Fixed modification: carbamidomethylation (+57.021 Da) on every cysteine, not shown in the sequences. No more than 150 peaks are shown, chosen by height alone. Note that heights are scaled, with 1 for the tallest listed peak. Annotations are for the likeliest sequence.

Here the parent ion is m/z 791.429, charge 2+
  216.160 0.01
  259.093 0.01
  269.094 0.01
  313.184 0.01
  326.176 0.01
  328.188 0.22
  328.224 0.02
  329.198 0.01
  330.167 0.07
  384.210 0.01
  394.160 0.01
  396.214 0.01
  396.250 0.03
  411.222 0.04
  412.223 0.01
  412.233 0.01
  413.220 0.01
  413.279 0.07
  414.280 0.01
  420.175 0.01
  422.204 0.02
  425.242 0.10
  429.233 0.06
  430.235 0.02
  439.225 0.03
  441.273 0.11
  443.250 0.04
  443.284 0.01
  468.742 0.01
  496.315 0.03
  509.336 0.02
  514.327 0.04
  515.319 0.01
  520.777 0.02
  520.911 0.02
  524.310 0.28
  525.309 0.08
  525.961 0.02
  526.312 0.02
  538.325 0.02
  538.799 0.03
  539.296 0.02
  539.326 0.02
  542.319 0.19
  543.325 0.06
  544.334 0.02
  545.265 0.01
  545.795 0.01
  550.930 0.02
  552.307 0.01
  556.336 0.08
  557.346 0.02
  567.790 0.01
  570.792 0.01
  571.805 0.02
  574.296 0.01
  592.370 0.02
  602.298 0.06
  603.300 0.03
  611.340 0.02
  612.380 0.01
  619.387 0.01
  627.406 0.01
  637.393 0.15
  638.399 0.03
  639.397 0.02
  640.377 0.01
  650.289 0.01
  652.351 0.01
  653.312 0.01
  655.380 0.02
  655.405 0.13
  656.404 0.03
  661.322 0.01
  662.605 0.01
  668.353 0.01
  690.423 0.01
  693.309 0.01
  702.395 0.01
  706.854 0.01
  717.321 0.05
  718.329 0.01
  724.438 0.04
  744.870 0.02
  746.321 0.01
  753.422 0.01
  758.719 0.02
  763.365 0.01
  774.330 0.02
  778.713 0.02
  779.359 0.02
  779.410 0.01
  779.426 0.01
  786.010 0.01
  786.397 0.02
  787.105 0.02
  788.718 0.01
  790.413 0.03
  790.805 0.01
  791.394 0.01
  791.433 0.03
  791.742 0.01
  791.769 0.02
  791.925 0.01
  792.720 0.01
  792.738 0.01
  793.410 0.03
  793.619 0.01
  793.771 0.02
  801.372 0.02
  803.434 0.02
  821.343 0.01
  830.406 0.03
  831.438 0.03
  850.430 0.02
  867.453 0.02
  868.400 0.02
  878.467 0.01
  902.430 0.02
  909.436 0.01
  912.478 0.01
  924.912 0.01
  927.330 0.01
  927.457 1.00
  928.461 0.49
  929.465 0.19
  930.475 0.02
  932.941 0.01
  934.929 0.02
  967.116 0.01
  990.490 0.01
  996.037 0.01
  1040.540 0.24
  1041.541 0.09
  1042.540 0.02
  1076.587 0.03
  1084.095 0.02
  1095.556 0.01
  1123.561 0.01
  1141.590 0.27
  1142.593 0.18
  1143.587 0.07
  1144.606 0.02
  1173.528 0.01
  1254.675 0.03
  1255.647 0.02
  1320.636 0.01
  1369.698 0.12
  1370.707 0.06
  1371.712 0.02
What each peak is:
927.46  y7
928.46  y7 13C
524.31  b5-H2O
1141.59  y9
1040.54  y8
328.19  b3
542.32  b5
929.47  y7 13C2
1142.59  y9 13C
637.39  b6-H2O
655.41  b6
1369.70  y11
441.27  b4
1041.54  y8 13C
525.31  b5-H2O 13C
413.28  a4
330.17  int(DIT)
602.30  y4
1370.71  y11 13C
429.23  int(VDIT)
543.33  b5 13C
717.32  y5
514.33  a5
443.25  int(DITL)
603.30  y4 13C
1254.68  y10
638.40  b6-H2O 13C
439.23  y3
791.43  precursor^2+
656.40  b6 13C
830.41  y6
1371.71  y11 13C2
639.40  b6-H2O 13C2
930.48  y7 13C3
430.24  int(VDIT) 13C
526.31  b5-H2O 13C2
520.78  y8^2+
1042.54  y8 13C2
328.22  int(ITL)
422.20  y3-NH3
414.28  a4 13C
718.33  y5 13C
627.41  a6
909.44  y7-H2O
Ranking:
- IVDITLPLDYYTR - 99%
PTMs: none
Formula: C74H116N16O22
Theoretical neutral mass: 1580.8450 Da
Share of listed intensity explained: 71%
Cleavages seen: 9 of 12

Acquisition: The sample was sourced from Adineta vaga. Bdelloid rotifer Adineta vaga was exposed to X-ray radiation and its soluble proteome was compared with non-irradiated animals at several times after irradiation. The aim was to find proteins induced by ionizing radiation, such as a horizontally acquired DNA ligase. Sample details: material: whole animal soluble protein extract. The protein sample was treated with trypsin for digestion. Analysis was carried out on timsTOF Pro.